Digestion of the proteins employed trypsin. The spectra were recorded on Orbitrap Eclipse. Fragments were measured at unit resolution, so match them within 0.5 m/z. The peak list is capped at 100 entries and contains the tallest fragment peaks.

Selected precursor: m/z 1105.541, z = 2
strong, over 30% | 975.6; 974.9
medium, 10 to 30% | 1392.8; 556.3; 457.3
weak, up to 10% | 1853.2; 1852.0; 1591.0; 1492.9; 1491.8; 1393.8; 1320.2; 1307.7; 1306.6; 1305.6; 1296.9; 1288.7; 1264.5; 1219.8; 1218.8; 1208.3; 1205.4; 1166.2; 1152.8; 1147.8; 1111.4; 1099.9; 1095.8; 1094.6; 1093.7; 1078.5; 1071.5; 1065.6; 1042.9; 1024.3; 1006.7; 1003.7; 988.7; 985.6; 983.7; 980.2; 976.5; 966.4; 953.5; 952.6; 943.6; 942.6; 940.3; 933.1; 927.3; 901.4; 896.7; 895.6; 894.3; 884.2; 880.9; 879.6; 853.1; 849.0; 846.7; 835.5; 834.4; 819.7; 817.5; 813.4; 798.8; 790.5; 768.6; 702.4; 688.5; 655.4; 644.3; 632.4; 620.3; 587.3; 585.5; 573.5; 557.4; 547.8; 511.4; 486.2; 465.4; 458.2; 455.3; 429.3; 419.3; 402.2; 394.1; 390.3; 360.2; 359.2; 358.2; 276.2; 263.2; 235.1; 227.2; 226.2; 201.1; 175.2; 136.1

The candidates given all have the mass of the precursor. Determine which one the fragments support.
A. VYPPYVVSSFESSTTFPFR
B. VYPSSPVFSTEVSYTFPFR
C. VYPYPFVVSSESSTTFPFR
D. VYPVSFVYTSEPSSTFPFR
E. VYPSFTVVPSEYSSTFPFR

VYPPYVVSSFESSTTFPFR, candidate A.

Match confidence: almost certain
Fragment annotation: imm Y at 136.1, y1 at 175.2, b2 at 263.2, b3 at 360.2, y3 at 419.3, a4 at 429.3, b4 at 457.3, b4 M+1 at 458.2, b5 at 620.3, y6 at 768.6, a7 at 790.5, y8 at 942.6, y8 M+1 at 943.6, y17++ at 974.9, b9-NH3 at 975.6, b9-NH3 M+1 at 976.5, y9 at 1071.5, y11-NH3 at 1288.7, y11 at 1305.6, y11 M+1 at 1306.6, y12 at 1392.8, y12 M+1 at 1393.8, y13 at 1491.8, y13 M+1 at 1492.9, y14 at 1591.0